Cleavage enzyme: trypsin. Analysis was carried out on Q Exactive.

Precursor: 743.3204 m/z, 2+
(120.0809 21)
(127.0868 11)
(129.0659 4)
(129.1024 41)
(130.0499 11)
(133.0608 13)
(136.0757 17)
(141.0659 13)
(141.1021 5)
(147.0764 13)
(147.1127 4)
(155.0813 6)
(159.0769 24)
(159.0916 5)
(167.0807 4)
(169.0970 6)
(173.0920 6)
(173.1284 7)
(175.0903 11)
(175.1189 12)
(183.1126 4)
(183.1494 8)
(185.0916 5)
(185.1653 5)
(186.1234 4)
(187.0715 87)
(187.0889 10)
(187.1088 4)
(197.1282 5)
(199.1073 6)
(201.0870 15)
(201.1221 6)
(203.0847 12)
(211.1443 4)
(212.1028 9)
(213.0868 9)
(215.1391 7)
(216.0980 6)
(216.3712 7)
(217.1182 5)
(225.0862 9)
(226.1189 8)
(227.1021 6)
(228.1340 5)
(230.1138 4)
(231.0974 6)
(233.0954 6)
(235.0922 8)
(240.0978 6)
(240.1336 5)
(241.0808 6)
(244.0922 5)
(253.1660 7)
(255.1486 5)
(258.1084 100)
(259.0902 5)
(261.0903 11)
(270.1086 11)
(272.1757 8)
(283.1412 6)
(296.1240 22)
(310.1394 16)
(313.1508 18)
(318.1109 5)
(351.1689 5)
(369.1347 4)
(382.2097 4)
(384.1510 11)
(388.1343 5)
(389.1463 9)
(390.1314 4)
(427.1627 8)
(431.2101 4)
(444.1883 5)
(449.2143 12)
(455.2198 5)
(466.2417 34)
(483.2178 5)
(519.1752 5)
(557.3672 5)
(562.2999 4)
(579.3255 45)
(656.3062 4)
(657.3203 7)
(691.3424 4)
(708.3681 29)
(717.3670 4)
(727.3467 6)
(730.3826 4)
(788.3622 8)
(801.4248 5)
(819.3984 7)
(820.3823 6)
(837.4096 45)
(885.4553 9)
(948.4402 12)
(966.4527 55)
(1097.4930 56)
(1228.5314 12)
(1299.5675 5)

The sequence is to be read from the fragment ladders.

At charge 2+, a precursor m/z of 743.3204 gives a neutral mass of 1484.626 Da.

With water plus a proton (19.018) as the starting point, the y ladder from the C-terminus reads:
y1 147.0764: +128.0586 = Q
y2 310.1394: +163.0630 = Y
y3 466.2417: +156.1023 = R
y4 579.3255: +113.0838 = L/I
y5 708.3681: +129.0426 = E
y6 837.4096: +129.0415 = E
y7 966.4527: +129.0431 = E
y8 1097.4930: +131.0403 = M
y9 1228.5314: +131.0384 = M
y10 1299.5675: +71.0361 = A
From the end of the y ladder to the whole peptide (MH+): 186.07 = a gap that fits W, or A + D, or E + G (order open)

Here is the b series, read from the N-terminus and starting from a proton (1.007):
b ion 187.0715: +186.0642 = a gap that fits W, or A + D, or E + G (order open)
b ion 258.1084: +71.0369 = A
b ion 389.1463: +131.0379 = M

So far the sequence reads (186.0642 Da)AMMEEELRYQ, with masses in place of the unread parts. L stands for leucine or isoleucine, which have the same mass.

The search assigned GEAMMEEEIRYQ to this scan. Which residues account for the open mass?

Gap 186.0642 -> GE (186.064)
The peptide's calculated mass is 1484.628 Da.

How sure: 99%
Fragment assignments:
258.1084 → b3
187.0715 → b2
1097.4930 → y8
966.4527 → y7
579.3255 → y4
837.4096 → y6
466.2417 → y3
708.3681 → y5
159.0769 → a2
136.0757 → imm Y
310.1394 → y2
201.0870 → internal EA
147.0764 → y1
1228.5314 → y9
203.0847 → internal AM
449.2143 → y3-NH3
948.4402 → y7-H2O
261.0903 → internal ME
175.0903 → internal AM-CO
130.0499 → y1-NH3
389.1463 → b4
819.3984 → y6-H2O
240.0978 → b3-H2O
173.0920 → internal EA-CO
820.3823 → y6-NH3
241.0808 → internal EE-H2O
233.0954 → internal ME-CO
231.0974 → internal EE-CO
519.1752 → internal MEEE
1299.5675 → y10
388.1343 → internal EEE
259.0902 → internal EE
691.3424 → y5-NH3
390.1314 → internal MEE
562.2999 → y4-NH3
230.1138 → a3
129.0659 → y1-H2O